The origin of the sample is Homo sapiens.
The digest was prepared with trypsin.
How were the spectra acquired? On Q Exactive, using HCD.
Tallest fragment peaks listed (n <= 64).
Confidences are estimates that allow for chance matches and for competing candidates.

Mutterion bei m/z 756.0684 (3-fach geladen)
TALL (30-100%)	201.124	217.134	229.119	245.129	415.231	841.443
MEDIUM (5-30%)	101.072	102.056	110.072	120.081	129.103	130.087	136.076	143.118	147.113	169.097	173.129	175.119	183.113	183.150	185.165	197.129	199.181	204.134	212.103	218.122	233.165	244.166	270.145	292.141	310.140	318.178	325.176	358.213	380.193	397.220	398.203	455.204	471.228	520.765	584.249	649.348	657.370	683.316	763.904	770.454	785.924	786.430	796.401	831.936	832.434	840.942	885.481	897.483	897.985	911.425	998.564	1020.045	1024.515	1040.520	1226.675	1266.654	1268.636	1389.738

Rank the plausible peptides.
VEPFLPGHYEVLDLK[GG]PNGK - 99%

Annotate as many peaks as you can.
{"102.056": "imm. E", "110.072": "imm. H", "120.081": "imm. F", "129.103": "y1-18", "130.087": "y1-17", "136.076": "imm. Y", "147.113": "y1", "201.124": "a2", "204.134": "y2", "212.103": "int. PN", "217.134": "int. PF-28", "229.119": "b2", "245.129": "int. PF", "292.141": "int. PGH", "318.178": "y3", "358.213": "int. PFL", "397.220": "y4-18", "398.203": "y4-17", "415.231": "y4", "455.204": "int. PGHY", "520.765": "b9^2", "584.249": "int. PGHYE", "649.348": "int. PFLPGH", "657.370": "y5", "683.316": "int. PGHYEV", "763.904": "y12^2", "770.454": "y6", "831.936": "y14-18^2", "832.434": "y14-17^2", "840.942": "y14^2", "841.443": "y14^2 isotope", "885.481": "y7", "897.483": "y15^2", "897.985": "y15^2 isotope", "998.564": "y8", "1040.520": "b9", "1226.675": "y10", "1268.636": "b11", "1389.738": "y11"}

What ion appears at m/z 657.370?
The signal at m/z 657.370 is annotated y5: the last 5 residues (KPNGK), charge 1+.

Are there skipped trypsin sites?
No missed sites.

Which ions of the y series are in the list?
y1, y2, y3, y4, y5, y6, y7, y8, y10, y11, y12, y14 and y15.